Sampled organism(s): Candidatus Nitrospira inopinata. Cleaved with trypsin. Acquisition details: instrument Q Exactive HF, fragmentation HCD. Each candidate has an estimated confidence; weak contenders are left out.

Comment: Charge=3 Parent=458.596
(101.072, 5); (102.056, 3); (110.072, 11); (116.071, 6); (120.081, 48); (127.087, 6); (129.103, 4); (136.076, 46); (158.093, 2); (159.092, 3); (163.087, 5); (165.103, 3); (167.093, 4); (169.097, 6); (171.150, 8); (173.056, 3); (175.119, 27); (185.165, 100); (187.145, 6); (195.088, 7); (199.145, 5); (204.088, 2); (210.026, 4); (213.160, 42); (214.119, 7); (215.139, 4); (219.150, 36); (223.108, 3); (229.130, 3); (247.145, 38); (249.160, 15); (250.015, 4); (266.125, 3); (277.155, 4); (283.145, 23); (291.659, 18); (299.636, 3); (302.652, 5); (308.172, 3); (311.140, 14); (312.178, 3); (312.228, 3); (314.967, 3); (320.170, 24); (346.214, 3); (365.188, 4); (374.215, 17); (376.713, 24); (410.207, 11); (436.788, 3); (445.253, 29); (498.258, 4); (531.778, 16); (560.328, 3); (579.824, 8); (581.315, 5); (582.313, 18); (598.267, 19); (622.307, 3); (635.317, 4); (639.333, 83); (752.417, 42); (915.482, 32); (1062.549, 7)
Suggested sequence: LVVFYIGHAGAAR
Probability: 99%
Mods: none
Formula: C65H100N18O15
Calculated mass: 1372.7616 Da
Backbone bonds with an ion: 9 of 12
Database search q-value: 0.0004
Protein match: Peptidase C14 caspase domain-containing protein (NITINOP_2187, A0A0S4KS41)
Protein positions: 113-125
Species: Candidatus Nitrospira
Observed mass: 1372.766 Da
Order taken from the database: L1-V2, G10-A12
Annotation: immonium H at 110.072 | immonium F at 120.081 | immonium Y at 136.076 | y1-NH3 at 158.093 | internal GH-CO at 167.093 | internal VV-CO at 171.150 | y1 at 175.119 | a2 at 185.165 | internal GH at 195.088 | internal VV at 199.145 | b2 at 213.160 | internal VF-CO at 219.150 | y2-NH3 at 229.130 | internal VF at 247.145 | internal YI-CO at 249.160 | internal GHA at 266.125 | internal YI at 277.155 | y6-NH3++ at 283.145 | y6++ at 291.659 | internal IGH at 308.172 | internal FY at 311.140 | b3 at 312.228 | y7++ at 320.170 | internal VVF at 346.214 | y4 at 374.215 | y8++ at 376.713 | internal VFY at 410.207 | y5 at 445.253 | y10++ at 531.778 | y11++ at 581.315 | y6 at 582.313 | y7-NH3 at 622.307 | y7 at 639.333 | y8 at 752.417 | y9 at 915.482 | y10 at 1062.549